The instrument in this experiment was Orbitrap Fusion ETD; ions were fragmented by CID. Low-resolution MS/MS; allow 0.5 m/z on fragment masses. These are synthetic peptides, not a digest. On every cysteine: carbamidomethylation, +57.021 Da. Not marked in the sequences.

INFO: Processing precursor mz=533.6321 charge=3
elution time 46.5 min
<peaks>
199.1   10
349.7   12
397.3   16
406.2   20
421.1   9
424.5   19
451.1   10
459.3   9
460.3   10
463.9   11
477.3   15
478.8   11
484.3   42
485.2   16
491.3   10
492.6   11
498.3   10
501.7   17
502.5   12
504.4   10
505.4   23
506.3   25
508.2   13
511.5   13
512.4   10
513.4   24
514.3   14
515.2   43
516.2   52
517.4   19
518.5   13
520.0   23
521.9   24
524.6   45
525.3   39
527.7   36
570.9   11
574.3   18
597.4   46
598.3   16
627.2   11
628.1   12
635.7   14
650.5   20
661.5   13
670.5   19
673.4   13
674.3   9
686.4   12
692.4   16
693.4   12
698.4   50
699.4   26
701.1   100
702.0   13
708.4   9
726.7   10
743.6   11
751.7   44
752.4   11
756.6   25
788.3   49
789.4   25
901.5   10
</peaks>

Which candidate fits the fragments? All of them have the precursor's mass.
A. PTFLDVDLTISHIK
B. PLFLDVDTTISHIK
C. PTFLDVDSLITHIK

Which one? A, PTFLDVDLTISHIK. Counting the matched b and y ions gives 20 for A, 10 for B and 16 for C.

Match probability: 0.99
Peaks accounted for:
701.1 → y12^2
698.4 → y6
788.3 → b7
597.4 → y5
751.7 → y13^2
484.3 → y4
527.7 → p-H2O^3
699.4 → y6 13C
789.4 → b7 13C
513.4 → y9^2
406.2 → y7^2
670.5 → b12^2
574.3 → b5
485.2 → y4 13C
397.3 → y3
598.3 → y5 13C
673.4 → b6
463.9 → y8^2
570.9 → y10^2
901.5 → b8
199.1 → b2
459.3 → b4